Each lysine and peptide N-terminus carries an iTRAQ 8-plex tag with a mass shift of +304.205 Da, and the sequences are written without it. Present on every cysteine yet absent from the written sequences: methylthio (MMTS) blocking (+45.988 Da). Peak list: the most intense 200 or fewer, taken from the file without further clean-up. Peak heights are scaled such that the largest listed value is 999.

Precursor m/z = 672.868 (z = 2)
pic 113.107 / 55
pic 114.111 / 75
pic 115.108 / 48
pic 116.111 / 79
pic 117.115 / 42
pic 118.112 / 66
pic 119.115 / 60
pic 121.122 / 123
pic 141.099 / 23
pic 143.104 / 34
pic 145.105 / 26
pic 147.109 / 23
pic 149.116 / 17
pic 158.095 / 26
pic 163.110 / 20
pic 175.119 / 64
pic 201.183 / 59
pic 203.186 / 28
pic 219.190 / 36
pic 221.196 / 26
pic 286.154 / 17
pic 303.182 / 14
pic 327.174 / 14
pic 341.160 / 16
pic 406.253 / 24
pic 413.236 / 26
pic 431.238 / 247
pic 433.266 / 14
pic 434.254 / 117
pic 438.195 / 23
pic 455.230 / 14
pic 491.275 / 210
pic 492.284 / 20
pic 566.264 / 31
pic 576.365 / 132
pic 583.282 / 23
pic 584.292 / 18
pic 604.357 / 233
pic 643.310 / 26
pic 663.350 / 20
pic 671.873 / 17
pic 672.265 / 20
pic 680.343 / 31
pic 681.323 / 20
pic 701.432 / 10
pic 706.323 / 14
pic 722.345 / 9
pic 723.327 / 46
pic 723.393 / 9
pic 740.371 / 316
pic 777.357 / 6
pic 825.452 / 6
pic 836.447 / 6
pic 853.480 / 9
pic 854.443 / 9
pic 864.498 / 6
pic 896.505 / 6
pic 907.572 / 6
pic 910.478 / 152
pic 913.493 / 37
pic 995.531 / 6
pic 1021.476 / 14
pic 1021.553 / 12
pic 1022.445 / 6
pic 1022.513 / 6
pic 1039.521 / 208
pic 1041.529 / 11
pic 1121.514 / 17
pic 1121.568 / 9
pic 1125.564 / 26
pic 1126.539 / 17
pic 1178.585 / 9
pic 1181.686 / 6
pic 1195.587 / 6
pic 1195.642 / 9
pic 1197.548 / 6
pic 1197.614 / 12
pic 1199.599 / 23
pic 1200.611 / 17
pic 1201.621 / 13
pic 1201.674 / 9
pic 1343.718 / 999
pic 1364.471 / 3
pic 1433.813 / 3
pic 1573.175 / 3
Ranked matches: {"EGIPPDQQR isolated at M+1": "probable, 90%"}
Modified residues: only the fixed ones | Chemical formula: C50[13C]7H94N17[15N]O19 | Calculated monoisotopic mass: 1342.7148 Da | Explained intensity: 73%
Peak identities:
p 1343.718
y_6 740.371
y_3 431.238
b_3 604.357
b_2 491.275
y_8 910.478
a_3 576.365
tag reporter 121.122
b_1 434.254
tag reporter 116.111
tag reporter 114.111
tag reporter 118.112
y_1 175.119
tag reporter 119.115
tag reporter 113.107
tag reporter 115.108
tag reporter 117.115
b_6 913.493
y_5 643.310
y_1-NH3 158.095
a_1 406.253
p-H2O++ 663.350
y_2-NH3 286.154
y_2 303.182
y_6-H2O 722.345

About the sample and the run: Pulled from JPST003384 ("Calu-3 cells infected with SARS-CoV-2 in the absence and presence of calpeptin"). In terms of species, the sample is from Homo sapiens. Enzyme used for proteolysis: trypsin. Recorded on TripleTOF 5600.